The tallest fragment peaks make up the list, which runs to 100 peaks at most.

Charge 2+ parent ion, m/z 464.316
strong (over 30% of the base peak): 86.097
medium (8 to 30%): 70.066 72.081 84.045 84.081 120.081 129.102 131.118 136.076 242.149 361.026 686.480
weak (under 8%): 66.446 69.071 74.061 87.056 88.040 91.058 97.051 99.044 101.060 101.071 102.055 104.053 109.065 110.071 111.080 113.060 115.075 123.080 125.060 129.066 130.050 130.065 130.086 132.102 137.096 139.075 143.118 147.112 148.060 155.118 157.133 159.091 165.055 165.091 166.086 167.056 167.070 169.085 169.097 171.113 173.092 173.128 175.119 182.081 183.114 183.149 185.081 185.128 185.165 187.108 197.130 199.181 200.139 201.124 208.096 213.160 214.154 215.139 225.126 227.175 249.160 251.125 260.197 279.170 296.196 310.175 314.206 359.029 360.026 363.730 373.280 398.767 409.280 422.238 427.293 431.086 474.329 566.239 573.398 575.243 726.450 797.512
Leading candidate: LQLVTLLK
Conf.: near certain, 99%
Mods: none | Elemental formula: C44H82N10O11 | Cleavages seen: 6 of 7 | Protein match: Uncharacterized protein (GL50803_006933, D3KHZ8) | Protein positions: 168-175 | Residues the ladder does not order: L1-Q2
Identified fragments:
* 72.081 = immonium V
* 74.061 = immonium T
* 84.045 = immonium Q-NH3
* 84.081 = immonium K-NH3
* 86.097 = immonium L/I
* 101.071 = immonium Q
* 129.102 = y(1)-H2O
* 130.086 = y(1)-NH3
* 147.112 = y(1)
* 214.154 = a(2)
* 225.126 = b(2)-NH3
* 242.149 = b(2)
* 260.197 = y(2)
* 296.196 = internal LVT-H2O
* 314.206 = internal LVT
* 373.280 = y(3)
* 398.767 = y(7)-H2O²⁺
* 427.293 = internal LVTL
* 474.329 = y(4)
* 573.398 = y(5)
* 686.480 = y(6)
* 797.512 = y(7)-NH3

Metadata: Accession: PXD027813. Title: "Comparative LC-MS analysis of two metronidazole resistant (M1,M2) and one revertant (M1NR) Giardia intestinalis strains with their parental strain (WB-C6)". This sample is of Giardia lamblia ATCC 50803 origin. Recorded for this sample: material: trophozoite cells; medium: TYI-S-33; strain: WB-C6; genotype: parental, metronidazole sensitive. Protease for the digest: trypsin. These are HCD spectra acquired on Q Exactive Plus.